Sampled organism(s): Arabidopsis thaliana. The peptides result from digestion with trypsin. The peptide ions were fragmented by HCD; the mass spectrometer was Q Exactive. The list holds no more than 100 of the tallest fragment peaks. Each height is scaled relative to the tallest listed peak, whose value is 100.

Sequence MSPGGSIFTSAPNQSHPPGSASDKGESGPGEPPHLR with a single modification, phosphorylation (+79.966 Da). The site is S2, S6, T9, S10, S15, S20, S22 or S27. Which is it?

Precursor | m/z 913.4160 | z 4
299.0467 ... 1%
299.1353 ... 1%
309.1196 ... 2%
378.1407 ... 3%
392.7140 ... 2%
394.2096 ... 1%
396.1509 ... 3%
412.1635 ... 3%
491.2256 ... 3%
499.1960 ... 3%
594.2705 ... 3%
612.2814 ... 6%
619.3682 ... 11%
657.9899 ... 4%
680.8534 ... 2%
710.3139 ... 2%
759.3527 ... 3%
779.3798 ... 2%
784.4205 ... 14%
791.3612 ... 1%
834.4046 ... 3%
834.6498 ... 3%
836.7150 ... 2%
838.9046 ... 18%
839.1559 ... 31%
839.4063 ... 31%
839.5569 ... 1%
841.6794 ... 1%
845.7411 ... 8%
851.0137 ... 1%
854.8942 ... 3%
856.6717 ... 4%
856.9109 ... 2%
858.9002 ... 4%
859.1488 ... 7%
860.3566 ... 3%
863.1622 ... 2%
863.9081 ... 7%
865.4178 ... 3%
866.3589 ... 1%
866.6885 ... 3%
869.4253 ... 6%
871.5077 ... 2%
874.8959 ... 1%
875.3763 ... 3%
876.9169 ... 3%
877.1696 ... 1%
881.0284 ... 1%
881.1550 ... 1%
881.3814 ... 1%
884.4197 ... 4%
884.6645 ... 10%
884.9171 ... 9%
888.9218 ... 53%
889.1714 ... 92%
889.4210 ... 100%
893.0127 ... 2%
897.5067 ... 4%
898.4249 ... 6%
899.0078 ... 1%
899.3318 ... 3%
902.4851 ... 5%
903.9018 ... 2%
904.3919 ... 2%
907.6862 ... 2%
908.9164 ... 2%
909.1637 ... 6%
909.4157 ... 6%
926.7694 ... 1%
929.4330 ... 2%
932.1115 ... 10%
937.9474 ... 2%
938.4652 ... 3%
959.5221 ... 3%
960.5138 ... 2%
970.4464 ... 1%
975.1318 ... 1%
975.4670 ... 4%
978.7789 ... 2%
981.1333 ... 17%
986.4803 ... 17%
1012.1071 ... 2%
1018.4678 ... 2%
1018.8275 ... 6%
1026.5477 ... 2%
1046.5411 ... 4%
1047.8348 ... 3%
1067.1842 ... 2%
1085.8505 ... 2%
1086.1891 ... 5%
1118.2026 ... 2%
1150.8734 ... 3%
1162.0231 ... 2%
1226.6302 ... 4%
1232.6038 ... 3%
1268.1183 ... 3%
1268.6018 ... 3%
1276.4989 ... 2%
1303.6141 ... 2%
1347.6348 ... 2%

Evidence: y31 3+ at 1047.8348, y33 3+ at 1085.8505 and y34 3+ at 1118.2026. Fits S2. Does not fit S6. On the basis of y28 3+ at 932.1115, y29 3+ at 981.1333 and y30 3+ at 1018.8275, the site that fits is S2, not T9. The observation of y27 3+ at 898.4249, y28 3+ at 932.1115 and y29 3+ at 981.1333 is consistent with S2 and inconsistent with S10. Site = S2; peptide = MS[Phospho]PGGSIFTSAPNQSHPPGSASDKGESGPGEPPHLR.

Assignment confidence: 85%
Other contenders: MSPGGS[Phospho]IFTSAPNQSHPPGSASDKGESGPGEPPHLR (prob. 5%)
Peaks accounted for for the leading candidate: y18 2+ (889.4210); prec-H3PO4 4+ iso1 (889.1714); prec-H3PO4 4+ (888.9218); y34 4+ iso1 (839.1559); y34 4+ iso2 (839.4063); y34 4+ (838.9046); y29 3+ (981.1333); y20 2+ (986.4803); y5 (619.3682); y28 3+ (932.1115); y25 3+ (845.7411); prec-NH3 4+ iso1 (909.4157); y27 3+ (898.4249); b7-H3PO4 (612.2814); y30 3+ (1018.8275); prec-NH3 4+ (909.1637); y26 3+ (869.4253); y33 3+ iso1 (1086.1891); y8 (902.4851); y20 3+ (657.9899); y10 (1046.5411); b8-H3PO4 (759.3527); y31 3+ (1047.8348); y12 (1232.6038); b6-H3PO4 (499.1960); b5-H3PO4 (412.1635); prec-H2O 4+ (908.9164); y33 3+ (1085.8505); y19 2+ (937.9474); y13 2+ (680.8534); y34 3+ (1118.2026); b11-H3PO4 (1018.4678); y19-NH3 2+ (929.4330); y26 2+ (1303.6141); b16-H3PO4 2+ (791.3612); b2 (299.0467); int PGGS (299.1353); y7-H2O 2+ (394.2096)